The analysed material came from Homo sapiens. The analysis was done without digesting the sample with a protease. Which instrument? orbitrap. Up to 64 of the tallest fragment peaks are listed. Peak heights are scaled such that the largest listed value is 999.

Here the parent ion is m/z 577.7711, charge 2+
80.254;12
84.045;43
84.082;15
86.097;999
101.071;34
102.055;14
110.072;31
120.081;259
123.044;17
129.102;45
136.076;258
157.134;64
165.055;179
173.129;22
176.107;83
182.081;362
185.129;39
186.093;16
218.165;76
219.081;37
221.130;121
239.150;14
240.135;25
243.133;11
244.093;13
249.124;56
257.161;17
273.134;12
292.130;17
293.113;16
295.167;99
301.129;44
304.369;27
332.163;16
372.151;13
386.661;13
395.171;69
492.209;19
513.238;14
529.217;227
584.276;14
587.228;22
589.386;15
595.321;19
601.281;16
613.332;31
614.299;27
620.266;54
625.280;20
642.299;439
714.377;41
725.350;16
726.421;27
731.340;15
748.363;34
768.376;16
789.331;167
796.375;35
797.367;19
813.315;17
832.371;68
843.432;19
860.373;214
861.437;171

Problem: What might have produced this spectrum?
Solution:
1) HYNNIM[Oxidation]ALY (confidence 0.99)

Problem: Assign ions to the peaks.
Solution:
86.10	imm. L/I
642.30	b5
182.08	y1
136.08	imm. Y
529.22	b4
860.37	b7
789.33	b6
295.17	y2
395.17	b6 2+
157.13	int AL-CO
301.13	b2
185.13	int AL
219.08	int M[Oxidation]A
796.38	b7-CH4SO
110.07	imm. H
625.28	b5-NH3
332.16	int IM[Oxidation]A
513.24	y4
386.66	b6-NH3 2+
273.13	a2

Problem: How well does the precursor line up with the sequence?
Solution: The error is +4.3 ppm relative to the theoretical m/z of 577.7686.

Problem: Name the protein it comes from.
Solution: DNA damage-binding protein 1 (DDB1, Q16531), residues 905 to 913.

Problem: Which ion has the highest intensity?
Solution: The signal at m/z 86.097 is annotated imm. L/I: the immonium ion of leucine or isoleucine.

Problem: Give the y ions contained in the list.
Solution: y1, y2 and y4.